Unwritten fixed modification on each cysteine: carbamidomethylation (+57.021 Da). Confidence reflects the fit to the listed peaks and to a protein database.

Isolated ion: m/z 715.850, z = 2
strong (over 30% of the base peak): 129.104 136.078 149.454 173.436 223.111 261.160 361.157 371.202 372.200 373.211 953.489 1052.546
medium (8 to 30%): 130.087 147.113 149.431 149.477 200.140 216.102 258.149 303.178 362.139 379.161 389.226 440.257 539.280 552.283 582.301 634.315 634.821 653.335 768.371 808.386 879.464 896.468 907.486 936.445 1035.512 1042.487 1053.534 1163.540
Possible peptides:
1) YSQVGKDTYQNK (almost certain, 99%)
Molecular formula: C62H95N17O22
Monoisotopic mass: 1429.6838 Da
Cleavages seen: 10 of 11
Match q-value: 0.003
Protein match: Outer membrane autotransporter barrel domain protein (HMPREF0397_1639, D5REK4)
Residues: 3285-3296
Interpreted peaks: y1-18 129.104, y1-17 130.087, imm. Y 136.078, y1 147.113, a2 223.111, y2 261.160, b3-18 361.157, b3-17 362.139, b3 379.161, y4 552.283, y10-17(2+) 582.301, y11(2+) 634.315, y11(2+) iso1 634.821, y5 653.335, y6 768.371, y7 896.468, y8-17 936.445, y8 953.489, y9-17 1035.512, b9 1042.487, y9 1052.546

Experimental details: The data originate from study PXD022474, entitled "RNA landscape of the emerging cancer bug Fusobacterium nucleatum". Taxon: Fusobacterium nucleatum subsp. nucleatum ATCC 23726. The digestion used trypsin. The peptide ions were fragmented by HCD; the mass spectrometer was Orbitrap Fusion.